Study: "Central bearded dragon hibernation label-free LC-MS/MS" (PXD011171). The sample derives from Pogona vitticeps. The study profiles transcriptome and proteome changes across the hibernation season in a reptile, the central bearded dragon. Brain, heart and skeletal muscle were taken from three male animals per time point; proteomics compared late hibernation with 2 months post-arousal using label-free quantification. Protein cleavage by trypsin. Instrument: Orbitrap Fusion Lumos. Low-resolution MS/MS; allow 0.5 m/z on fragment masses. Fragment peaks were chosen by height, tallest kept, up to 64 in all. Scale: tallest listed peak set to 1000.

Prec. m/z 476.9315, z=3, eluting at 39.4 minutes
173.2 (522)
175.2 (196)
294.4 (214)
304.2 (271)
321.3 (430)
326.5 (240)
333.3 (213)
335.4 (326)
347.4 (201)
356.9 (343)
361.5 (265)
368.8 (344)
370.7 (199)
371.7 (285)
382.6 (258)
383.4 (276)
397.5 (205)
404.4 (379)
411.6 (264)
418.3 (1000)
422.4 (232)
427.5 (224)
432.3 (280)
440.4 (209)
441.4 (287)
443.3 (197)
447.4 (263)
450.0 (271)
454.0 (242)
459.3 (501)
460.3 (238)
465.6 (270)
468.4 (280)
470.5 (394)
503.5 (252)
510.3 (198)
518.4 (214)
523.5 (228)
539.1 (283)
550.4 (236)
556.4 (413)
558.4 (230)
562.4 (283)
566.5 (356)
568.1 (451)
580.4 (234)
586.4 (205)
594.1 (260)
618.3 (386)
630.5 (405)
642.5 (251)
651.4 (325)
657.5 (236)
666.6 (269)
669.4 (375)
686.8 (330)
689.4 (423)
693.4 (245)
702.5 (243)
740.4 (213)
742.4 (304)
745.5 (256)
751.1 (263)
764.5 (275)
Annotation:
mz,ion
304.2,y_3-NH3
321.3,y_3
335.4,b_6 2+
370.7,b_7 2+
418.3,y_4
450.0,b_9 2+
556.4,b_5
618.3,y_6
666.6,y_13 2+
669.4,b_6
689.4,y_7
740.4,b_7
Top hit: PSRTNLAASIPSSK
Estimated probability: 0.99
Modified residues: none
Elemental formula: C60H105N19O21
Theoretical neutral mass: 1427.7732 Da
Error: -0.4 ppm
Bonds covered: 8 of 13
From protein: Transmembrane protein 230 (TMEM230, A0A6J0SLD4)
Location: 2-15
Observed mass: 1427.773 Da
Stretches of unproven order: S2-N5, S12-K14